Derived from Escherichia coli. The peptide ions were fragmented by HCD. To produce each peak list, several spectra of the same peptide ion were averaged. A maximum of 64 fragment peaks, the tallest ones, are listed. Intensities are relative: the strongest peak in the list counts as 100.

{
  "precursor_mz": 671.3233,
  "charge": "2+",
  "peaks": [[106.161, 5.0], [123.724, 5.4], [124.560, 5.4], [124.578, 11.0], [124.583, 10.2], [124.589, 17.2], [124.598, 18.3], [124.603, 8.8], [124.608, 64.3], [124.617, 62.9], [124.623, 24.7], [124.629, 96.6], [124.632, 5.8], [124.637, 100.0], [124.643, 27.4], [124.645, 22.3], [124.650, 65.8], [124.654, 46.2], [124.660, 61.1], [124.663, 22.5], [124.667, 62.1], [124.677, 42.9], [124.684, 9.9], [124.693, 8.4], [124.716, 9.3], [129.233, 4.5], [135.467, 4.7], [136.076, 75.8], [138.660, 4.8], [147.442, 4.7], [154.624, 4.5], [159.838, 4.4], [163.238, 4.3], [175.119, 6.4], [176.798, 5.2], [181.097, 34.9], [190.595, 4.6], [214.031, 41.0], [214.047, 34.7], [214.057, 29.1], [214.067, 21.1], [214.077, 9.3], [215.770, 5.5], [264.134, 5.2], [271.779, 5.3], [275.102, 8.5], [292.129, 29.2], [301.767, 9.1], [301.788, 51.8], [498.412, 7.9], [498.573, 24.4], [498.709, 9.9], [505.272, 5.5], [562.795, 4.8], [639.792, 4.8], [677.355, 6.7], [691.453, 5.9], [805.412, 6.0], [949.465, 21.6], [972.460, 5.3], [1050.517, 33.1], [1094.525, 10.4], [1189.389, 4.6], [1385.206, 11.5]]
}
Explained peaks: imm Y 136.076, y1 175.119, a2 264.134, b2-NH3 275.102, b2 292.129, y4 505.272, y6 677.355, y8 805.412, y10 949.465, y11 1050.517
Candidate peptides:
* YQTGSGATATQTR | 90%
PTMs: none; Calculated monoisotopic mass: 1340.6321 Da; Bonds covered: 6 of 12; Protein match: Protein TraG (traG, P33790); Residues: 488-500